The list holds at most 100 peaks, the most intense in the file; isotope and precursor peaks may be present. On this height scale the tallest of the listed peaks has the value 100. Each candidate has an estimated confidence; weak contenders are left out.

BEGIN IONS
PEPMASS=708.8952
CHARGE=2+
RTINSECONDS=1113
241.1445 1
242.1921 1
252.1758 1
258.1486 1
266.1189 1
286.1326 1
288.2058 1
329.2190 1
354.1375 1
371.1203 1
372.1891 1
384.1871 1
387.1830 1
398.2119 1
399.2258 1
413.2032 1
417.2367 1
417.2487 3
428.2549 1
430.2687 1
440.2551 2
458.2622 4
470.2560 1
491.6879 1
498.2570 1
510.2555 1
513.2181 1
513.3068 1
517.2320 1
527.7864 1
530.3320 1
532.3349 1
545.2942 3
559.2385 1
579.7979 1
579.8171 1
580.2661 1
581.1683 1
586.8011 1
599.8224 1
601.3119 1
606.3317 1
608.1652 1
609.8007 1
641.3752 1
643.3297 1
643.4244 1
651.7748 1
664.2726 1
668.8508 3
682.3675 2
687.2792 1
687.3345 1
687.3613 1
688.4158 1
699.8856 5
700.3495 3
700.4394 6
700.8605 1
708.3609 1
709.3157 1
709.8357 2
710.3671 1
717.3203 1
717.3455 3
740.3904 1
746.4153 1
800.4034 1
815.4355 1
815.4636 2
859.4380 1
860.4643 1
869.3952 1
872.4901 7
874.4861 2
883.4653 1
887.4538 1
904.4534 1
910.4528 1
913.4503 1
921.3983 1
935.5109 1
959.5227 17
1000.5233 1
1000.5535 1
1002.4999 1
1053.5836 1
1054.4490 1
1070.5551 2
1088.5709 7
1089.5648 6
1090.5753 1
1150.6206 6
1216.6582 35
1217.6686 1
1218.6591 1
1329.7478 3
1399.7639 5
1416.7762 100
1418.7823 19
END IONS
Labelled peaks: 1416.7762 [p], 1216.6582 [y11], 959.5227 [y9], 872.4901 [y8], 1088.5709 [y10], 1089.5648 [y10 iso1], 700.4394 [y6], 699.8856 [p-18^2+], 458.2622 [b4], 545.2942 [b5], 1329.7478 [y12], 717.3455 [b7], 417.2487 [y3], 815.4636 [y7], 440.2551 [b4-18], 1070.5551 [y10-18], 887.4538 [b9], 288.2058 [y2], 530.3320 [y4], 329.2190 [b3], 643.4244 [y5], 399.2258 [internal DGLI], 599.8224 [y11-18^2+], 513.3068 [y4-17], 1217.6686 [y11 iso1], 1090.5753 [y10 iso2], 430.2687 [a4], 258.1486 [internal KE]
Hits:
* SLKESGDGLIELR | confident
Mods: none
Chemical formula: C60H105N17O22
Calculated mass: 1415.7620 Da
Precursor mass error: +9.8 ppm
Bonds covered: 11 of 12
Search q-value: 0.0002
Order taken from the database: L12-R13

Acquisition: Protease for the digest: trypsin. Instrument: timsTOF Pro.